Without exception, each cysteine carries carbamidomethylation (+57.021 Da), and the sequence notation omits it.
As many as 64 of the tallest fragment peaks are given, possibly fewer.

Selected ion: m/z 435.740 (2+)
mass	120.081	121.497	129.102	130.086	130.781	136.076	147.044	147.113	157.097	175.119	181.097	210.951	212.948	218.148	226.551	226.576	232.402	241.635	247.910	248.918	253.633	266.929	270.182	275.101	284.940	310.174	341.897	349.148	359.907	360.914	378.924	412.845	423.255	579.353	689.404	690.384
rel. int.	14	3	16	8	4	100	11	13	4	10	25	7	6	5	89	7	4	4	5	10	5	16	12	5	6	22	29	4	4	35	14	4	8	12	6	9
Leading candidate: YQGVLYK (prob. 98%)
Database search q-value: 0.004 | Protein: Chitin-binding type-3 domain-containing protein (FOMPIDRAFT_159093, S8EQV6) | Position in protein: 21-27 | Measured neutral mass: 869.465 Da
Interpreted peaks:
147.11: y1
310.17: y2
423.26: y3
579.35: y5
349.15: b3
129.10: y1-H2O
130.09: y1-NH3
690.38: y6-NH3
275.10: b2-NH3
270.18: GVL internal
136.08: imm. Y

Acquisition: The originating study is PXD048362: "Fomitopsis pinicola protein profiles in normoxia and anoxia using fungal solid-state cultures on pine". Sample species: Fomitopsis pinicola. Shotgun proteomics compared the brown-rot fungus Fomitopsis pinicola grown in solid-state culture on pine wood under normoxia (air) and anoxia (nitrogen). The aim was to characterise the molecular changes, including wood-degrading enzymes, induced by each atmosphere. Proteins were digested with trypsin. The experiment used Orbitrap Exploris 480 as its mass spectrometer.